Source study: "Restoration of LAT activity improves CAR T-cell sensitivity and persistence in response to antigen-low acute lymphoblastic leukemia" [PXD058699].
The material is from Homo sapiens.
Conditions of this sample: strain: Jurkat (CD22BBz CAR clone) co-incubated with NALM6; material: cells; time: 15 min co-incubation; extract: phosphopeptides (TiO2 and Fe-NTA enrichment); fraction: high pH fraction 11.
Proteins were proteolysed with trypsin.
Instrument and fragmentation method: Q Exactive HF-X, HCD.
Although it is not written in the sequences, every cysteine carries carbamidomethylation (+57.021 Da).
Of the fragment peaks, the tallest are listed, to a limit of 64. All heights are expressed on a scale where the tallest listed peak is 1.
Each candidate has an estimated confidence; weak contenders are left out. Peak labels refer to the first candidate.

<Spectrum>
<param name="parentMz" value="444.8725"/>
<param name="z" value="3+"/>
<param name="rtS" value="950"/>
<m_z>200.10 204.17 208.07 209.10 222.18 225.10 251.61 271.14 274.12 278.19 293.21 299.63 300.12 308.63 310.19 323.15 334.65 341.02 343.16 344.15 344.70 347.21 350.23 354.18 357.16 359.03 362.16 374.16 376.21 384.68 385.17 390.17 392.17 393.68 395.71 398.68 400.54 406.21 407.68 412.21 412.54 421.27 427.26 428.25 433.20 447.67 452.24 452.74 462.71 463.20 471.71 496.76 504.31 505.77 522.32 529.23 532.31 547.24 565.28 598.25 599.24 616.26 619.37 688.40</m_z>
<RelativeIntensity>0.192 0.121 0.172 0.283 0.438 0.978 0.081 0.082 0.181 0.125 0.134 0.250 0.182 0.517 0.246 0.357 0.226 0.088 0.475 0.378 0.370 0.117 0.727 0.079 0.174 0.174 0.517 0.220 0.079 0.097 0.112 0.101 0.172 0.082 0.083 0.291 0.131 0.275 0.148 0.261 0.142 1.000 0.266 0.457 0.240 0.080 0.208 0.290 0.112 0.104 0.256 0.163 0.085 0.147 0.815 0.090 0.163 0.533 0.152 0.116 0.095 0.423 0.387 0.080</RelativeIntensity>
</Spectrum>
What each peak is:
222.18  y(2)+
293.21  y(3)+
350.23  y(4)+
421.27  y(5)+
522.32  y(6)+
619.37  y(7)+
310.19  y(7)++
225.10  b(2)+
362.16  b(3)+
433.20  b(4)+
547.24  b(5)+
274.12  b(5)++
204.17  y(2)-H2O+
504.31  y(6)-H2O+
688.40  y(8)-H3PO4+
344.70  y(8)-H3PO4++
384.68  y(8)-H2O++
505.77  y(11)-H3PO4++
344.15  b(3)-H2O+
529.23  b(5)-H2O+
616.26  b(6)-H3PO4+
308.63  b(6)-H3PO4++
357.16  b(7)-H3PO4++
407.68  b(8)-H3PO4++
447.67  b(8)-H2O++
471.71  b(10)-H3PO4++
412.21  parent-H3PO4+++
200.10  int. AGA
209.10  int. HA
271.14  int. AGAA
323.15  int. HAN
Likeliest peptide: SHHANS(ph)PTAGAAK(+4), 0.99
PTMs: phosphorylation on S6 and a SILAC label on K13; Calculated monoisotopic mass: 1331.5921 Da; Mass error: +2.6 ppm; Share of listed intensity explained: 64%; Organism: Homo sapiens; Observed mass: 1331.596 Da; Residues the ladder does not order: S1-H2, A12-K13